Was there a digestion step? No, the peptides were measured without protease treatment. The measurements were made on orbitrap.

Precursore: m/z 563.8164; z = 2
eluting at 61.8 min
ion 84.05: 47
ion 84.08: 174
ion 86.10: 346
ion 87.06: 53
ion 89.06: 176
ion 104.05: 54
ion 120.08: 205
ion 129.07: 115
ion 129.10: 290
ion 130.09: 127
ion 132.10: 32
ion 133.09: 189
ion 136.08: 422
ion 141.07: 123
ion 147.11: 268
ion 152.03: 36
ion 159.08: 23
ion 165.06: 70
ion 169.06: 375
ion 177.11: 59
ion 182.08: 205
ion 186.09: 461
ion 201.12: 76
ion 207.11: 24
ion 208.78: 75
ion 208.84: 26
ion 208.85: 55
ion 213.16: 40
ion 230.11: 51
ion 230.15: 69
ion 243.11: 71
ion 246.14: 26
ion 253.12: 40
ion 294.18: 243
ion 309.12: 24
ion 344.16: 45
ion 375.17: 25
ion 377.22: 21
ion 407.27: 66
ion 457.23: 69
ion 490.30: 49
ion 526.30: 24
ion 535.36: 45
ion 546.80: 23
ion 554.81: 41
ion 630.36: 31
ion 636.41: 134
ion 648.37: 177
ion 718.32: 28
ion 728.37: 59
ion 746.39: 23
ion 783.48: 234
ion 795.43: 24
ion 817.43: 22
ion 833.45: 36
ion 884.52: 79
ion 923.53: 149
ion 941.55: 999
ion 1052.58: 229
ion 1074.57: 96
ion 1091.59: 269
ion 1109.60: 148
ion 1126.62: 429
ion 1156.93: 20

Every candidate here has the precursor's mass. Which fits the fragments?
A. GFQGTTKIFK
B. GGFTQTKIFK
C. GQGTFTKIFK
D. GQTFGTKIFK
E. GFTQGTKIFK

Option C, GQGTFTKIFK.

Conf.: 99%
Identified fragments:
immonium Q-NH3	84.05
immonium K-NH3	84.08
immonium L/I	86.10
immonium F	120.08
y1-H2O	129.10
y1-NH3	130.09
int. GT-H2O	141.07
y1	147.11
int. GT	159.08
b2-NH3	169.06
b2	186.09
int. TK	230.15
b3	243.11
y2	294.18
b4	344.16
int. FTK	377.22
y3	407.27
int. FTKI	490.30
y9-H2O^2+	526.30
y4	535.36
parent-H2O^2+	554.81
y5	636.41
y6	783.48
b8	833.45
y7	884.52
y8-H2O	923.53
y8	941.55
y9-NH3	1052.58
parent	1126.62